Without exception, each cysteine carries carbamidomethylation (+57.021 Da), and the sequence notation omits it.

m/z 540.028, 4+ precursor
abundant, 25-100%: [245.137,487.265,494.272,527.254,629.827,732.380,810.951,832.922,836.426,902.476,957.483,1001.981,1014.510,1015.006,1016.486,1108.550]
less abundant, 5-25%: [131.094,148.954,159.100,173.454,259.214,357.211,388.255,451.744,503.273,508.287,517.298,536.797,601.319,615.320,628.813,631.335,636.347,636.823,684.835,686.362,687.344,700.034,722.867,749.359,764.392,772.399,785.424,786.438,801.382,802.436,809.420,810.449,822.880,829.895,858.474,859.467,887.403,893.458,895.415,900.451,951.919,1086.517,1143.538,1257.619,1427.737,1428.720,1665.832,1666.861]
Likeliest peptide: IEPHHTAVLGEGDAVQLENK (99%)
Formula: C93H149N27O32
Intensity explained: 61%
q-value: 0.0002
Source protein: Pirin (Pir, Q9D711)
Position in protein: 212-231
Species: Mus musculus
Observed mass: 2156.083 Da
Fragment assignments: 1015.006 [c19++ M+1], 1014.510 [c19++], 957.483 [z9], 494.272 [c4], 832.922 [z16++], 245.137 [z2], 836.426 [c16++], 732.380 [c6], 487.265 [z4], 629.827 [c12++], 902.476 [c8], 687.344 [c13++], 631.335 [c5], 601.319 [c11++], 508.287 [c9++], 536.797 [c10++], 615.320 [z5], 900.451 [z8], 772.399 [c15++], 1143.538 [z11], 785.424 [z7], 628.813 [z12++], 1086.517 [z10], 1427.737 [z14+H], 1665.832 [z16+H], 786.438 [z7+H], 764.392 [z15++], 357.211 [c3], 131.094 [z1], 722.867 [c14++], 451.744 [c8++]

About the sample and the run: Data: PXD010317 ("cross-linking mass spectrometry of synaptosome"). The sample analysed here came from Mus musculus. Conditions of this sample: run type: fraction series; strain: C57BL/6; material: hippocampus; extract: synaptosome fraction; treatment: DSSO cross-linking; fraction: SCX fraction 18. Enzymatic digestion was performed using trypsin. Instrument = LTQ Orbitrap Elite; fragmentation = ETD.